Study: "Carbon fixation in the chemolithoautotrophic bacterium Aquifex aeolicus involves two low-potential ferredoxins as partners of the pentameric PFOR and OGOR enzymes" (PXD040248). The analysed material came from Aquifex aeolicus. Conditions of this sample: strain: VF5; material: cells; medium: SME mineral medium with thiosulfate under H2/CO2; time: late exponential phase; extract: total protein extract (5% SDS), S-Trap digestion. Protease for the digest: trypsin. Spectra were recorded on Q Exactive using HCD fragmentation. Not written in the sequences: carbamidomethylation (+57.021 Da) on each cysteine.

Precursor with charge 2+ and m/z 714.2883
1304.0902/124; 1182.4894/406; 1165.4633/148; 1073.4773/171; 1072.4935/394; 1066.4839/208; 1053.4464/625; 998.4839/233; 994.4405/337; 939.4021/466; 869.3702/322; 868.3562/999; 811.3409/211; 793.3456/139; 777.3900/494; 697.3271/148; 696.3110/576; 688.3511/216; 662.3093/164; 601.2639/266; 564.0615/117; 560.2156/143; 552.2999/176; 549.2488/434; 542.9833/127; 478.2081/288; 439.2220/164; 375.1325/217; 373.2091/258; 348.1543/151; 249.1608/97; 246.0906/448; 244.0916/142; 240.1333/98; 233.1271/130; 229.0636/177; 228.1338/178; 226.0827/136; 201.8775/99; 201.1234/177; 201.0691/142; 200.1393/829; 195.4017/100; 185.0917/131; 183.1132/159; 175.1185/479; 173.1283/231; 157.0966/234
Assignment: MNENAGDFAGMDR
Estimated confidence: 0.99
Also possible: -
Modified residues: none | Formula: C56H86N18O22S2 | Theoretical neutral mass: 1426.5605 Da | Share of listed intensity explained: 46% | Backbone bonds with an ion: 9 of 12 | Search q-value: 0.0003 | Organism: Aquifex aeolicus | Order not shown by the fragments: M1-N2, G10-D12
Peak labels: 175.1185 y1, 226.0827 int(NE-H2O), 229.0636 b2-NH3, 244.0916 int(NE), 246.0906 b2, 375.1325 b3, 478.2081 y4, 549.2488 y5, 560.2156 b5, 696.3110 y6, 811.3409 y7, 868.3562 y8, 939.4021 y9, 1053.4464 y10, 1165.4633 y11-NH3, 1182.4894 y11